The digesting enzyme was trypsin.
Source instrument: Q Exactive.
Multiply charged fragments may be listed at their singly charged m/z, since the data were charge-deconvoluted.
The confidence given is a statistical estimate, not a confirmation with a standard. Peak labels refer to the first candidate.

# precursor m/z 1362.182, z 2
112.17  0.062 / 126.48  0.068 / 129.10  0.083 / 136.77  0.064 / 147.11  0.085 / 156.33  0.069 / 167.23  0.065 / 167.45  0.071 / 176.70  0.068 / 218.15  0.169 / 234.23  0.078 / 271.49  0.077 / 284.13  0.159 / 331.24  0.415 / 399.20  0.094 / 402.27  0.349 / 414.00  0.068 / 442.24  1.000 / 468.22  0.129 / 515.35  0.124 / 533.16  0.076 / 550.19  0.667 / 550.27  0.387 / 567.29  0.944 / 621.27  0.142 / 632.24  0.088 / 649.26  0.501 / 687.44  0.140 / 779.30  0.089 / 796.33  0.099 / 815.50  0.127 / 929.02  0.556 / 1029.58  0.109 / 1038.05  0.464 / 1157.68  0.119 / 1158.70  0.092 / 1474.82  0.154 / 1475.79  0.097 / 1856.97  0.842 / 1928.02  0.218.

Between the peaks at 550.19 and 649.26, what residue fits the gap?
Observed difference: 99.07. Matching residue: valine (V). Residue mass: 99.07.

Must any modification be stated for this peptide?
Yes. Modification(s): trioxidation on C5.

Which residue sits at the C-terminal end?
Lysine (K)

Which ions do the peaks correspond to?
147.11 y1+ | 218.15 y2+ | 331.24 y3+ | 402.27 y4+ | 515.35 y5+ | 687.44 y7+ | 815.50 y8+ | 1029.58 y10+ | 1157.68 y11+ | 1474.82 y14+ | 1856.97 y18+ | 929.02 y18++ | 1928.02 y19+ | 1038.05 y20++ | 399.20 b4+ | 550.19 b5+ | 649.26 b6+ | 796.33 b7+ | 129.10 y1-H2O+ | 533.16 b5-NH3+ | 632.24 b6-NH3+ | 779.30 b7-NH3+ | 621.27 a6+ | 284.13 int(PAD)

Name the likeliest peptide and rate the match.
LGNNC[Trioxidation]VFAPADVTSEKDVQTALALAK
ID confidence: 90%